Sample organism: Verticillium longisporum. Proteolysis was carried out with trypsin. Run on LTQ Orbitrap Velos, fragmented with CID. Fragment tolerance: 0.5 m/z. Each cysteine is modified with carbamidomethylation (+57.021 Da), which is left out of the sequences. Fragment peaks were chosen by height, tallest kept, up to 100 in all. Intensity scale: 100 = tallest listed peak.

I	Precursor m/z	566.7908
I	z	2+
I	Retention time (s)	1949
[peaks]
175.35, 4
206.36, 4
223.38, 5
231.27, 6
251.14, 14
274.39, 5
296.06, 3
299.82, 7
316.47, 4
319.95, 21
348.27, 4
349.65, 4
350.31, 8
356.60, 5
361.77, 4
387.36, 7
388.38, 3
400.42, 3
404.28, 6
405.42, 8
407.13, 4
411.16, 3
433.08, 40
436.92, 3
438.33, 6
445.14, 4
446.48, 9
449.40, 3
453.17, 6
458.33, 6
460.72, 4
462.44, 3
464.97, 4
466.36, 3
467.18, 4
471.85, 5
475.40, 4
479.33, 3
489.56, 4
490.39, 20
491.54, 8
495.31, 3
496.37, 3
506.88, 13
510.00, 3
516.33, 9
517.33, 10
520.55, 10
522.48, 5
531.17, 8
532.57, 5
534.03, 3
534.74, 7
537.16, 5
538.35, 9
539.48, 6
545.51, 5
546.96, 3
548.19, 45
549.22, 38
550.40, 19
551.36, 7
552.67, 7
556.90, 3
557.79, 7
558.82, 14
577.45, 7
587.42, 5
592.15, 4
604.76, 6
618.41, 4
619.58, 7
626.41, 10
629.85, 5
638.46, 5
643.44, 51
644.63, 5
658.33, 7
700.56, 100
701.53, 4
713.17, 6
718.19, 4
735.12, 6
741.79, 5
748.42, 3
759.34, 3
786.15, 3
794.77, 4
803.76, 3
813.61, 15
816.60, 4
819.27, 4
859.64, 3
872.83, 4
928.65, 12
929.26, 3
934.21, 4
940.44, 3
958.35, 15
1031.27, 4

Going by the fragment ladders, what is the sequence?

The 2+ precursor ion, m/z 566.7908, has neutral mass 1131.567 Da.

y series read C-terminus first; origin at water plus a proton (19.018):
y1 175.35: +156.33 = R
y2 274.39: +99.04 = V
y4 475.40: +201.01 = a gap that could be N + S
y6 643.44: +168.04 = a gap that could be A + P
y7 700.56: +57.12 = G
y8 813.61: +113.05 = L/I
y9 928.65: +115.04 = D
The whole peptide (MH+) lies 203.92 above the last y ion, matching a gap that could be F + G, or G + M(+15.99)

For the b series, read from the N-terminus and start from a proton (1.007):
b? 319.95: +318.94 = a gap that could be R + Y
b? 433.08: +113.13 = L/I
b? 490.39: +57.31 = G
b? 587.42: +97.03 = P
b? 658.33: +70.91 = A
b? 859.64: +201.31 = a gap that could be N + S
b? 958.35: +98.71 = V
Going from the last b ion to the whole peptide (MH+ minus water): 156.21 = R

Together the steps give {203.92}DLGPA{201.31}VR, with each open stretch written as its mass. L is written for L/I.

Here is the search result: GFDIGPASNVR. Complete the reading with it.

The gap of 203.92 is GF, calculated 204.090.
The gap of 201.31 is SN, calculated 201.075.
The peptide's calculated mass is 1131.567 Da.

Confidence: 99%
Peak labels: 700.56 [y7], 643.44 [y6], 433.08 [b4], 319.95 [b3], 490.39 [b5], 958.35 [b10], 813.61 [y8], 928.65 [y9], 626.41 [y6-NH3], 538.35 [y10++], 491.54 [b5 isotope], 658.33 [b7], 274.39 [y2], 644.63 [y6 isotope], 587.42 [b6], 701.53 [y7 isotope], 175.35 [y1], 475.40 [y4], 859.64 [b9]